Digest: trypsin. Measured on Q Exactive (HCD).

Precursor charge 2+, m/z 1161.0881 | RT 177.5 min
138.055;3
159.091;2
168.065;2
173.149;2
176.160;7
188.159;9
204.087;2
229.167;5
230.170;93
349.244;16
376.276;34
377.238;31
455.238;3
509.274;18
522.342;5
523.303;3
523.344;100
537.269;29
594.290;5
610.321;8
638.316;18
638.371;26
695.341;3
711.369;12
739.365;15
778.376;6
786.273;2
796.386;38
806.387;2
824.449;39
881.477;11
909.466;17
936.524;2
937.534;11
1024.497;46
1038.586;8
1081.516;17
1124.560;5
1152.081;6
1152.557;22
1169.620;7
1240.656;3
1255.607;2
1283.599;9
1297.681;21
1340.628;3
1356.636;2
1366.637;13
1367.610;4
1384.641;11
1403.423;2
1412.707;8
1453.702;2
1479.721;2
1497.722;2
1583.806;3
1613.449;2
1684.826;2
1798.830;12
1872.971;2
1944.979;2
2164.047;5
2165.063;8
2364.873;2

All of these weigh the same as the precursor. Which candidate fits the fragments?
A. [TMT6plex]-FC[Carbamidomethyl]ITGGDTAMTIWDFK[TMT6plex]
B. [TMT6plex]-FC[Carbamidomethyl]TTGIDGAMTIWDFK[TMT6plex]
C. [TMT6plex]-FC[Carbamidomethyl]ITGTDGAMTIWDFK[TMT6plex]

B, i.e. [TMT6plex]-FC[Carbamidomethyl]TTGIDGAMTIWDFK[TMT6plex]. Ion types: b and y; matched: 16 for A, 23 for B and 20 for C.

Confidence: 99%
Identified fragments: y2 = 523.344, cleaved tag = 230.170, b7 = 1024.497, y4 = 824.449, b5 = 796.386, y1 = 376.276, b1 = 377.238, b2 = 537.269, y3 = 638.371, b9 = 1152.557, y9 = 1297.681, b3 = 638.316, a2 = 509.274, b8 = 1081.516, b6 = 909.466, a1 = 349.244, b4 = 739.365, b11-18 = 1366.637, a4 = 711.369, b14 = 1798.830, a6 = 881.477, b11 = 1384.641, y5 = 937.534, b10 = 1283.599, a3 = 610.321, y10 = 1412.707, y6 = 1038.586, y7 = 1169.620, b5-18 = 778.376, precursor-18^2 = 1152.081, a9 = 1124.560, y8 = 1240.656, b12 = 1497.722, b12-18 = 1479.721, Imm-W = 159.091, a10 = 1255.607